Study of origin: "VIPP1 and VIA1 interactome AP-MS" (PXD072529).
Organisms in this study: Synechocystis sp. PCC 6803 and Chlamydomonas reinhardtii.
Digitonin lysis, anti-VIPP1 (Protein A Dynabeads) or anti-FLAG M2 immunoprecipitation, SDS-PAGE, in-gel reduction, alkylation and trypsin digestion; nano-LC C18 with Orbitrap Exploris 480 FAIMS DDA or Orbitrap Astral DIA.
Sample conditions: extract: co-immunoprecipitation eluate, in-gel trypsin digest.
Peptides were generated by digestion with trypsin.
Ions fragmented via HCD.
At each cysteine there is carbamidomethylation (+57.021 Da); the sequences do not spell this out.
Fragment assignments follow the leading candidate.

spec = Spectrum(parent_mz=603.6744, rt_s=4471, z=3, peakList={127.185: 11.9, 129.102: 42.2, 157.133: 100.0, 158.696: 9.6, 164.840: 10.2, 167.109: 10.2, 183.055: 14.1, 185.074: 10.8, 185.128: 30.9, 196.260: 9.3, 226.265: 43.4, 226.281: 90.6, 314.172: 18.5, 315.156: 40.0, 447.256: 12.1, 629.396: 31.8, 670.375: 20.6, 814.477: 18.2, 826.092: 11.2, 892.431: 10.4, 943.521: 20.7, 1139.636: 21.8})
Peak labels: 629.396: y6 | 814.477: y8 | 943.521: y9 | 1139.636: y11 | 185.128: b2 | 314.172: b3 | 670.375: b6 | 129.102: y1-H2O | 157.133: a2
Sequence: AIELKDPVENAGAQLIK
Confidence in the match: 90%
Precursor error: -1.7 ppm; Matched intensity: 52%; Cleavages seen: 6 of 16; Order taken from the database: A1-I2, L4-D6, P7-V8, N10-A11, G12-K17